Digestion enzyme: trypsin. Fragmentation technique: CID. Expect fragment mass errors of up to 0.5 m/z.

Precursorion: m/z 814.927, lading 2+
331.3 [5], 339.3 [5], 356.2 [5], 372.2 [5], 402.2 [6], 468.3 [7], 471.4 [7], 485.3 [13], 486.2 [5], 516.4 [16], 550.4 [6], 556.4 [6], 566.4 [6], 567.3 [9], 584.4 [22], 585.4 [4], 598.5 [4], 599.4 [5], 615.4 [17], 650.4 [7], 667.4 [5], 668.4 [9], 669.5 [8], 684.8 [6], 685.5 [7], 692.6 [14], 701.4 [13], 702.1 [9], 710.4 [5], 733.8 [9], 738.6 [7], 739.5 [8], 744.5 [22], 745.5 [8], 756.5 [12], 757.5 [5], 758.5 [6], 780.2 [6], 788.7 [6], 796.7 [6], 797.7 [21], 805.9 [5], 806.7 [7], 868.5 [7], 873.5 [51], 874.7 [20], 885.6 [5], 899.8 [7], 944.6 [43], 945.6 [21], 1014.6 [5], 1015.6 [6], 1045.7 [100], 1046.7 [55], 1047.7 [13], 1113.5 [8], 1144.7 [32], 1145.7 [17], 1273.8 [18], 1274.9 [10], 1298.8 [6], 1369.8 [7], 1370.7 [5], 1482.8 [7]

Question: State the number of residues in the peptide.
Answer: The peptide has 15 residues.

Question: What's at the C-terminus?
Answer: K, lysine.

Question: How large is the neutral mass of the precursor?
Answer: 1627.839 Da, from (m/z − 1.00728) × 2.

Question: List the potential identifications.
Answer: {"LNQEVTAEEVNAALK": "99%"}

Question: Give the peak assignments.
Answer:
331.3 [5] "y3", 339.3 [5] "b3-NH3", 356.2 [5] "b3", 372.2 [5] "?", 402.2 [6] "y4", 468.3 [7] "b4-NH3", 471.4 [7] "?", 485.3 [13] "b4", 486.2 [5] "b4 13C", 516.4 [16] "y5", 550.4 [6] "?", 556.4 [6] "a5", 566.4 [6] "b5-H2O", 567.3 [9] "b5-NH3", 584.4 [22] "b5", 585.4 [4] "b5 13C", 598.5 [4] "y6-NH3", 599.4 [5] "?", 615.4 [17] "y6", 650.4 [7] "?", 667.4 [5] "b6-H2O", 668.4 [9] "b6-NH3", 669.5 [8] "?", 684.8 [6] "?", 685.5 [7] "b6", 692.6 [14] "y13-H2O^2", 701.4 [13] "y13^2", 702.1 [9] "?", 710.4 [5] "?", 733.8 [9] "?", 738.6 [7] "b7-H2O", 739.5 [8] "b7-NH3", 744.5 [22] "y7", 745.5 [8] "y7 13C", 756.5 [12] "b7", 757.5 [5] "b7 13C", 758.5 [6] "y14^2", 780.2 [6] "?", 788.7 [6] "?", 796.7 [6] "?", 797.7 [21] "?", 805.9 [5] "?", 806.7 [7] "?", 868.5 [7] "b8-NH3", 873.5 [51] "y8", 874.7 [20] "y8 13C", 885.6 [5] "b8", 899.8 [7] "?", 944.6 [43] "y9", 945.6 [21] "y9 13C", 1014.6 [5] "b9", 1015.6 [6] "?", 1045.7 [100] "y10", 1046.7 [55] "y10 13C", 1047.7 [13] "?", 1113.5 [8] "b10", 1144.7 [32] "y11", 1145.7 [17] "y11 13C", 1273.8 [18] "y12", 1274.9 [10] "y12 13C", 1298.8 [6] "b12", 1369.8 [7] "b13", 1370.7 [5] "b13 13C", 1482.8 [7] "b14"

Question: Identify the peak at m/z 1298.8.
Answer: That's b12 at m/z 1298.8, in other words the first 12 residues (LNQEVTAEEVNA), charge 1+.

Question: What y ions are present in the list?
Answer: y3, y4, y5, y6, y7, y8, y9, y10, y11, y12, y13 and y14.

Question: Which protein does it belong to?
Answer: Glyceraldehyde-3-phosphate dehydrogenase 1 (gapA, P09124), residues 248 to 262.

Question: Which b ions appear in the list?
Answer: b3, b4, b5, b6, b7, b8, b9, b10, b12, b13 and b14.